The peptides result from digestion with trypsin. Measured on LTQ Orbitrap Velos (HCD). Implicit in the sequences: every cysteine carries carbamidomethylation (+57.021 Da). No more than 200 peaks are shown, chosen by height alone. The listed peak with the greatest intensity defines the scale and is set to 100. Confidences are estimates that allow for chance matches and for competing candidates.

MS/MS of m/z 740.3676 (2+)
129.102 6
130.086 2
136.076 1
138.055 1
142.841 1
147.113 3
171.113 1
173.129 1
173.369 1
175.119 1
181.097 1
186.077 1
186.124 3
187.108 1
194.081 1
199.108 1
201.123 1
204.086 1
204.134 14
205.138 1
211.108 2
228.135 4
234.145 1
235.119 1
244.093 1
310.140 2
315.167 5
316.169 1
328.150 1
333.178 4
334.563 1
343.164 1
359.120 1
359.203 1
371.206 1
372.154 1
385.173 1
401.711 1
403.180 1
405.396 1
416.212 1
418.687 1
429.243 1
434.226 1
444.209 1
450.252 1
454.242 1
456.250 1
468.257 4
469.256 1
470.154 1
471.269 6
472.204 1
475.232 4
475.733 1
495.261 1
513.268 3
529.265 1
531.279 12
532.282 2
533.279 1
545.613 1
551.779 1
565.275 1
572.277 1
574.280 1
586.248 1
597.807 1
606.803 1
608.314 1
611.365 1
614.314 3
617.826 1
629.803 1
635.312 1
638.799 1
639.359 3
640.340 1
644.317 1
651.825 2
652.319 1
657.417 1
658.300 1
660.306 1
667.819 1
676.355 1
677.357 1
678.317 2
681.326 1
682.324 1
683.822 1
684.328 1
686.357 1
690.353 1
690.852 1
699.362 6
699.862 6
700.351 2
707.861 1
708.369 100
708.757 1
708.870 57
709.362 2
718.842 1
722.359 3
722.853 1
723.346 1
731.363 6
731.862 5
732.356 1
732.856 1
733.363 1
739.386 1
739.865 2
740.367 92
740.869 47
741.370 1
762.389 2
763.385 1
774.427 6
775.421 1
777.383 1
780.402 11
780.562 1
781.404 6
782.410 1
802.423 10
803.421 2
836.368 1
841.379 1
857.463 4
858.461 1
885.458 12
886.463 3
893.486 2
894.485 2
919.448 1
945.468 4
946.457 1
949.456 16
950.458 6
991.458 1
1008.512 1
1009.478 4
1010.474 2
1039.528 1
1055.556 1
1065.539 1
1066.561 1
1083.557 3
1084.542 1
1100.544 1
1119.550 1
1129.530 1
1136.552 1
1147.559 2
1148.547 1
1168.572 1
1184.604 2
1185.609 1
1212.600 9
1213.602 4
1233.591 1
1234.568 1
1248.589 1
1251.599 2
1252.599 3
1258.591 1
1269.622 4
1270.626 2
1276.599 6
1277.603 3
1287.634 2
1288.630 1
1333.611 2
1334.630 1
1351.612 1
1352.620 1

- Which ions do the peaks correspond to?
  708.369 is prec-CH4SO 2+, 740.367 is prec 2+, 708.870 is prec-CH4SO 2+ 13C, 740.869 is prec 2+ 13C, 949.456 is b8, 204.134 is y2, 531.279 is y5, 885.458 is b8-CH4SO, 802.423 is b7, 1212.600 is b11-CH4SO, 731.363 is prec-H2O 2+, 774.427 is a7, 1276.599 is b11, 471.269 is b4, 129.102 is y1-H2O, 950.458 is b8 13C, 731.862 is prec-H2O 2+ 13C, 315.167 is b3, 475.232 is b8 2+, 1009.478 is y9, 945.468 is y9-CH4SO, 1213.602 is b11-CH4SO 13C, 1269.622 is b12-CH4SO, 333.178 is y3, 1277.603 is b11 13C, 614.314 is y6-CH4SO, 513.268 is y5-H2O, 886.463 is b8-CH4SO 13C, 147.113 is y1, 186.124 is y2-H2O, 1083.557 is b10-CH4SO, 639.359 is b6, 532.282 is y5 13C, 310.140 is int PTE-H2O, 1147.559 is b10, 803.421 is b7 13C, 678.317 is y6, 1270.626 is b12-CH4SO 13C, 130.086 is y1-NH3, 1333.611 is b12, 651.825 is y12-CH4SO 2+, 1010.474 is y9 13C, 741.370 is prec 2+ 13C2, 629.803 is b11-H2O 2+, 574.280 is b10 2+, 328.150 is int PTE, 565.275 is b10-H2O 2+, 475.733 is b8 2+ 13C, 1148.547 is y10-NH3, 683.822 is y12 2+, 434.226 is y4, 684.328 is y12 2+ 13C, 454.242 is b4-NH3, 777.383 is y7-CH4SO, 611.365 is a6, 841.379 is y7, 638.799 is b11 2+, 416.212 is y4-H2O, 385.173 is int PTEG, 660.306 is y6-H2O, 201.123 is b2, 187.108 is y2-NH3, 316.169 is b3 13C, 991.458 is y9-H2O, 136.076 is imm(Y), 401.711 is b7 2+, 1258.591 is b11-H2O, 173.129 is a2, 205.138 is y2 13C

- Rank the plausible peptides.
  * LSNRPAYM[Oxidation]PTEGK (95%)
* LNSRPAYM[Oxidation]PTEGK (5%)

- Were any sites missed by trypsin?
  The peptide contains none.